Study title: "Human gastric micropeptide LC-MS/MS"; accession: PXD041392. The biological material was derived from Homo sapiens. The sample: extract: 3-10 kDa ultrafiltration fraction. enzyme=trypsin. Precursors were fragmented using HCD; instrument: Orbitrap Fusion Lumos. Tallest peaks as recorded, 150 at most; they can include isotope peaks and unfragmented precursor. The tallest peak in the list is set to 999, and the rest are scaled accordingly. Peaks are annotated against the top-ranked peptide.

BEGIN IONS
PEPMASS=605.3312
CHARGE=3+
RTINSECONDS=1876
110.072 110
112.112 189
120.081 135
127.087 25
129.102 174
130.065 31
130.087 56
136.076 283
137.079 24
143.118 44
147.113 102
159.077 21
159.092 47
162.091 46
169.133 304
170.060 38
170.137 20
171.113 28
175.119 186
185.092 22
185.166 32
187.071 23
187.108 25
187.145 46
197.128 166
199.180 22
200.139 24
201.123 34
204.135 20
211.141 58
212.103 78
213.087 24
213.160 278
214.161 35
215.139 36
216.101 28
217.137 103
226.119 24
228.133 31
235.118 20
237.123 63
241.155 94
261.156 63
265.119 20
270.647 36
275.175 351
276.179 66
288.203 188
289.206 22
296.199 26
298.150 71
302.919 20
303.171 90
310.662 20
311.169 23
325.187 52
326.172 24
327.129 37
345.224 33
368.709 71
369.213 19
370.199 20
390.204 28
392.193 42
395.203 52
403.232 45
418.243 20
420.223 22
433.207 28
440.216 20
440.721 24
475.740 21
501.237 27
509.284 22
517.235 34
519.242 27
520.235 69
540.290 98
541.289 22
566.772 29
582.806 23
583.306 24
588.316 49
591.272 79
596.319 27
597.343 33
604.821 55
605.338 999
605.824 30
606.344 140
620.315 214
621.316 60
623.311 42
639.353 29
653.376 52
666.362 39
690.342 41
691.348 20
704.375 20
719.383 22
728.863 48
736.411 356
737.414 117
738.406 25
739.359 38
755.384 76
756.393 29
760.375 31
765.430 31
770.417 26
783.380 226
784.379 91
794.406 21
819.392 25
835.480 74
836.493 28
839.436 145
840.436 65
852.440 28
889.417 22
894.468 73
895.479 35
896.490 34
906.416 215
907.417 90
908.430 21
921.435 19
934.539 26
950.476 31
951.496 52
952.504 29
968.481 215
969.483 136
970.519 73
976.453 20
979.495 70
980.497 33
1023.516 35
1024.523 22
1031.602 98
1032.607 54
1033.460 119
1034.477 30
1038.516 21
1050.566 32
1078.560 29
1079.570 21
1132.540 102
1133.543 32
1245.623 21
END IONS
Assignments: 175.119 (y1 +R); 403.232 (y3 +LD); 540.290 (y4 +H); 270.647 (y4++); 639.353 (y5 +V); 736.411 (y6 +P); 368.709 (y6++); 835.480 (y7 +V); 418.243 (y7++); 934.539 (y8 +V); 1031.602 (y9 +P); 298.150 (b2 +[+26.0157]-RD); 395.203 (b3 +P); 620.315 (b5 +PQ); 310.662 (b5++); 783.380 (b6 +Y); 392.193 (b6++); 440.721 (b7++ +P); 979.495 (b8 +V); 1078.560 (b9 +V); 588.316 (b10++ +P); 719.383 (y6-NH3); 755.384 (a6); 1050.566 (a9); 296.199 (internal-PVV); 110.072 (H immonium); 136.076 (Y immonium); 137.079 (Y immonium isotope); 369.213 (y6++ isotope); 541.289 (y4 isotope); 621.316 (b5 isotope); 737.414 (y6 isotope); 756.393 (a6 isotope); 784.379 (b6 isotope); 980.497 (b8 isotope); 1032.607 (y9 isotope); 1079.570 (b9 isotope)
Match: [+26.0157]-RDPPQYPVVPVHLDR, 80%